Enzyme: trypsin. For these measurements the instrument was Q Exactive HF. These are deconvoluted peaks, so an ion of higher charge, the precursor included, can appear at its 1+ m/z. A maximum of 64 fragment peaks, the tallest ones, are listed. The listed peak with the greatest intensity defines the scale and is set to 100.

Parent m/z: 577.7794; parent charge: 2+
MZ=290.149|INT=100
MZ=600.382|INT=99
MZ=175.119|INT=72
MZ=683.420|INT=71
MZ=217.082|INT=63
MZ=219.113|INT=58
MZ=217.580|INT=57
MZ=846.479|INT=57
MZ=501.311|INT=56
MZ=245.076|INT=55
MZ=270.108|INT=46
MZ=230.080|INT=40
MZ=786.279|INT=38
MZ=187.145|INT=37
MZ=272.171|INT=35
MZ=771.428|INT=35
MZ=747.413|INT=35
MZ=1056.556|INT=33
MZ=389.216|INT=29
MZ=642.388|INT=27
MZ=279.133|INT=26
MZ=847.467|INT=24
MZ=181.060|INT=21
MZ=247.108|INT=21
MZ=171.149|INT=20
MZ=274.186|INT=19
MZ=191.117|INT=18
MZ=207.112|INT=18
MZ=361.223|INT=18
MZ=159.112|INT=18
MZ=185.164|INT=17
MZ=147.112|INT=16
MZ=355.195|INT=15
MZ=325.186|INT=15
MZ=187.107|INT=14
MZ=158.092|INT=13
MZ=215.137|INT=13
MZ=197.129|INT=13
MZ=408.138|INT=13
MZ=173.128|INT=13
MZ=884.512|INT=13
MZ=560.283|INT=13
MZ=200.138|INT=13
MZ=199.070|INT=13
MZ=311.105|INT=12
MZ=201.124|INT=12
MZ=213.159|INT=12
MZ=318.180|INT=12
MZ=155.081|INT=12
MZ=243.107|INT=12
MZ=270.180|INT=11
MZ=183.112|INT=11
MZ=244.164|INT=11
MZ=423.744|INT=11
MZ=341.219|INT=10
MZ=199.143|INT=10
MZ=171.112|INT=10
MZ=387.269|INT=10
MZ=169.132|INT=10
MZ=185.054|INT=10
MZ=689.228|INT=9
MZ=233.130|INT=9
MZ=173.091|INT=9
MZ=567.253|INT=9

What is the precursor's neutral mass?
1153.544 Da, obtained as 2 × (m/z − 1.00728).

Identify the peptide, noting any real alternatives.
1) DEYM[Oxidation]VNLVR (near certain, 99%)

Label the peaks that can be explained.
  175.119 y1
  274.186 y2
  387.269 y3
  501.311 y4
  600.382 y5
  747.413 y6
  245.076 b2
  408.138 b3
  158.092 y1-NH3
  683.420 y6-CH4SO
  846.479 y7-CH4SO
  217.082 a2

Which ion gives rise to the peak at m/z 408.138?
The peak at m/z 408.138 comes from b3, that is, the first 3 residues (DEY), charge 1+.